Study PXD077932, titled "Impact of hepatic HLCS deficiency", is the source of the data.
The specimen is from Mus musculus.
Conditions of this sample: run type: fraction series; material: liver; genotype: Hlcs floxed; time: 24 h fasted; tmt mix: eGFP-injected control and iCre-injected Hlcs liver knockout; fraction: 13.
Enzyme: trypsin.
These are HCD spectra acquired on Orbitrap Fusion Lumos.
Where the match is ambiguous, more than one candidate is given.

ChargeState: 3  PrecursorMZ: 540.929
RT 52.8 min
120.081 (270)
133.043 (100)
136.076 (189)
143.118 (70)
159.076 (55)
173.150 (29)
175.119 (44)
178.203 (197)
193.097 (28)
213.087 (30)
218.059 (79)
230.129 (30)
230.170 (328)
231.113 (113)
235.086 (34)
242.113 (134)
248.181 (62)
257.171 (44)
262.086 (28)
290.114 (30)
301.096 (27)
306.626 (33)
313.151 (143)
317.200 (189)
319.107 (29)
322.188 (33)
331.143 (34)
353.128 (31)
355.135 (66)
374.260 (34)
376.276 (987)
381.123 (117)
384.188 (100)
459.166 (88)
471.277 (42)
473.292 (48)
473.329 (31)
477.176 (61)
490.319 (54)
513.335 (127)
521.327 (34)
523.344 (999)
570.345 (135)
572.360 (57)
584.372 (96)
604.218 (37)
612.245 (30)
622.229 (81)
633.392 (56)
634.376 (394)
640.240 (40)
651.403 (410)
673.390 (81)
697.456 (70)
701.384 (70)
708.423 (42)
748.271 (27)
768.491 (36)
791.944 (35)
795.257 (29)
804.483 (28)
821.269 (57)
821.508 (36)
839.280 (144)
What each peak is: 376.276 -> y1, 523.344 -> y2, 651.403 -> y3, 821.508 -> y5, 159.076 -> b2, 477.176 -> b5, 640.240 -> b6, 633.392 -> y3-H2O, 634.376 -> y3-NH3, 804.483 -> y5-NH3, 242.113 -> b3-H2O, 459.166 -> b5-H2O, 622.229 -> b6-H2O, 839.280 -> b8-H2O, 612.245 -> a6, 218.059 -> C[Carbamidomethyl]G internal, 262.086 -> TC[Carbamidomethyl] internal, 301.096 -> GTC[Carbamidomethyl]-H2O internal, 319.107 -> GTC[Carbamidomethyl] internal, 331.143 -> C[Carbamidomethyl]GL internal, 381.123 -> C[Carbamidomethyl]GY internal, 120.081 -> imm. F, 133.043 -> imm. C(cam), 136.076 -> imm. Y, 230.170 -> cleaved tag
Proposed peptides: {"TGTC[Carbamidomethyl]GYC[Carbamidomethyl]GLQFK[TMT6plex]": 0.99}
Molecular formula: C67[13C]4H110N17[15N]O21S2
Theoretical neutral mass: 1619.7639 Da
Bond coverage: 7 of 11
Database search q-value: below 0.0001
From protein: NADH dehydrogenase [ubiquinone] iron-sulfur protein 6, mitochondrial (Ndufs6, P52503)
Residues: 101-112
Protein's organism: Mus musculus